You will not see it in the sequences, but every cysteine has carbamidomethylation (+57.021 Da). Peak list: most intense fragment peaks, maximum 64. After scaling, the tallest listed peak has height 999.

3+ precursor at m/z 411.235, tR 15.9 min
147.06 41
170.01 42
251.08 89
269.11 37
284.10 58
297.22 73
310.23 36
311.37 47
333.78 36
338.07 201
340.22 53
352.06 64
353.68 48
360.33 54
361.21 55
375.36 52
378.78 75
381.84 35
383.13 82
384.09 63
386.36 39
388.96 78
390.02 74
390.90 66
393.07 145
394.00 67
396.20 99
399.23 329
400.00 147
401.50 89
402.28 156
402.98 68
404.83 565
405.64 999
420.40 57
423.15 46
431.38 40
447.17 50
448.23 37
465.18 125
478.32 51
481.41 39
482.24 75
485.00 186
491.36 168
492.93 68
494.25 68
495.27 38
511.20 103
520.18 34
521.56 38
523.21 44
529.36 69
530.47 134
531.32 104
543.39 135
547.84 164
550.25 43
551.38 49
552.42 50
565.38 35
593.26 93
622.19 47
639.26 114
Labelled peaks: 147.06 (y1 +K); 284.10 (y2 +H); 383.13 (y3 +V); 511.20 (y4 +Q); 639.26 (y5 +Q); 491.36 (y8²⁺ +TLQ); 547.84 (y9²⁺ +L); 251.08 (b2 +HL); 465.18 (b4 +TL); 593.26 (b5 +Q); 543.39 (b9²⁺); 447.17 (b4-H2O); 404.83 (prec-H2O³⁺)
Candidates, best first: {"HLTLQQQVHK": 0.99}
Mods: none
Molecular formula: C54H90N18O15
Calculated mass: 1230.6833 Da
Matched intensity: 28%
Measured neutral mass: 1230.683 Da
Stretches of unproven order: T3-L4

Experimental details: Sample conditions: run type: standard; material: synthetic tryptic peptide pool. Instrument: Orbitrap Fusion ETD, CID. Fragment tolerance: 0.5 m/z. Material: synthetic peptides.